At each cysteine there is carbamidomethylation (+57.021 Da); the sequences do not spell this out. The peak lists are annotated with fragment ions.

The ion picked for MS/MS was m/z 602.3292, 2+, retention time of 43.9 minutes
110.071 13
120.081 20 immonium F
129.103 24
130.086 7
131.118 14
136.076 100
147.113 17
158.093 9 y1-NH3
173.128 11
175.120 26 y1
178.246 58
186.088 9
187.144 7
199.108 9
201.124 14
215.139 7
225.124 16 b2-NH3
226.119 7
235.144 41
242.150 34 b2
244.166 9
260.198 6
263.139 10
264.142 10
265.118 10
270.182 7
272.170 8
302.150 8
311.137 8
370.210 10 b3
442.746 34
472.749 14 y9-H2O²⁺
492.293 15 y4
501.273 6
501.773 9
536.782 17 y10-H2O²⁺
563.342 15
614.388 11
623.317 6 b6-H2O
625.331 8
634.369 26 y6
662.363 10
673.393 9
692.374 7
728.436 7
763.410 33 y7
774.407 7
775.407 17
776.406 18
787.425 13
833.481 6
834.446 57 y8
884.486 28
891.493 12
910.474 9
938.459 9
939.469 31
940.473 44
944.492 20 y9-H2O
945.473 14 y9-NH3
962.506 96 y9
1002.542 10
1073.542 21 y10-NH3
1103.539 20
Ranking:
  LQQAEAAGFIR (prob. 99%)
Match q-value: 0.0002
Protein match: DNA topoisomerase I (Moth_0675, Q2RKN9)
Position in protein: 334-344
Observed mass: 1202.644 Da
Residues whose order the peaks leave open: L1-Q2, G8-I10

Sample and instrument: The analysed material came from Moorella thermoacetica ATCC 39073. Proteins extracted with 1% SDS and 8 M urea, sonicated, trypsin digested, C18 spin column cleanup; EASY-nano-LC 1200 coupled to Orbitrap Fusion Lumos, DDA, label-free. Conditions of this sample: strain: ATCC 39073. Enzymatic digestion was performed using trypsin. Instrument: Orbitrap Fusion Lumos (fragmentation by HCD).